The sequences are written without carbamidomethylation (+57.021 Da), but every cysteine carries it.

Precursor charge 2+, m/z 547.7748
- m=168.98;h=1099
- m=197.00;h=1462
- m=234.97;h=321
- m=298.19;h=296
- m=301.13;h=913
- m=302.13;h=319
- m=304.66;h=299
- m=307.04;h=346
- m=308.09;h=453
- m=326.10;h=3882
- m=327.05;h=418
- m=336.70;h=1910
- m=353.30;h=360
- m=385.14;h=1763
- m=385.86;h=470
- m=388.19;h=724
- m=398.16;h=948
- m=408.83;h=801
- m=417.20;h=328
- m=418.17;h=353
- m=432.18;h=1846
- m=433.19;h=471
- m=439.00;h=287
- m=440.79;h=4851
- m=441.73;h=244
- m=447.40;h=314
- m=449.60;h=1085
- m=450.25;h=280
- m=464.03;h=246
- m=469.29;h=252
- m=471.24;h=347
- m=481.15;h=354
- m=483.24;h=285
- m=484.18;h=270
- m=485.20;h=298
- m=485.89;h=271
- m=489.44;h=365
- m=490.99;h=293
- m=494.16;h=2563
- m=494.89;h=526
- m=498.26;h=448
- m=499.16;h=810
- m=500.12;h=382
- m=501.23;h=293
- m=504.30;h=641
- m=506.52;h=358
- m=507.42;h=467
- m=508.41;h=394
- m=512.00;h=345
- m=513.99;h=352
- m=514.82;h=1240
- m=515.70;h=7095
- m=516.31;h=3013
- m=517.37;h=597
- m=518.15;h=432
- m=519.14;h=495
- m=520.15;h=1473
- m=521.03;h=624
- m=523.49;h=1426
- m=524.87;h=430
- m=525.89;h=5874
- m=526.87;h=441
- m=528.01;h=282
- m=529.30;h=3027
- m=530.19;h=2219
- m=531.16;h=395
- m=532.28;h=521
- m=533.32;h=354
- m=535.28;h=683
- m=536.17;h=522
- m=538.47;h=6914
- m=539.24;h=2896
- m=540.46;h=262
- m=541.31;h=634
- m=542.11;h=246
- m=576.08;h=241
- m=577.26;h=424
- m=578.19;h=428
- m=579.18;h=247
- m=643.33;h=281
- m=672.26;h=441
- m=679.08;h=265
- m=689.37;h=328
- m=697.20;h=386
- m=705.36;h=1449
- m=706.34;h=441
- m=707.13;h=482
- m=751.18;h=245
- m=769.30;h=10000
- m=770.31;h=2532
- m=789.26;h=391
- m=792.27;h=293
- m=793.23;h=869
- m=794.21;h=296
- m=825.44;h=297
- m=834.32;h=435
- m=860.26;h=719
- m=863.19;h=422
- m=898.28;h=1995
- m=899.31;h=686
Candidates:
  PVEPHM[Oxidation]GVGR - very high, 99%
PTMs: oxidation on M6; Formula: C46H75N15O14S; Calculated monoisotopic mass: 1093.5339 Da; Share of listed intensity explained: 41%; Bonds covered: 6 of 9; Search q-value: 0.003; Neutral mass: 1093.535 Da
Matched peaks: 388.19 (y4), 672.26 (y6), 336.70 (y6²⁺), 769.30 (y7), 385.14 (y7²⁺), 898.28 (y8), 449.60 (y8²⁺), 499.16 (y9²⁺), 197.00 (b2), 326.10 (b3), 432.18 (b8²⁺), 440.79 (y8-H2O²⁺), 308.09 (b3-H2O), 168.98 (a2), 298.19 (a3), 538.47 (precursor-H2O²⁺), 770.31 (y7 M+1), 899.31 (y8 M+1)

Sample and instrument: Sample conditions: run type: standard; material: synthetic tryptic peptide pool. How were the spectra acquired? On Orbitrap Fusion ETD, using CID. Fragment masses are of low resolution, good to about 0.5 m/z. No biological sample was used; the peptides were synthesised.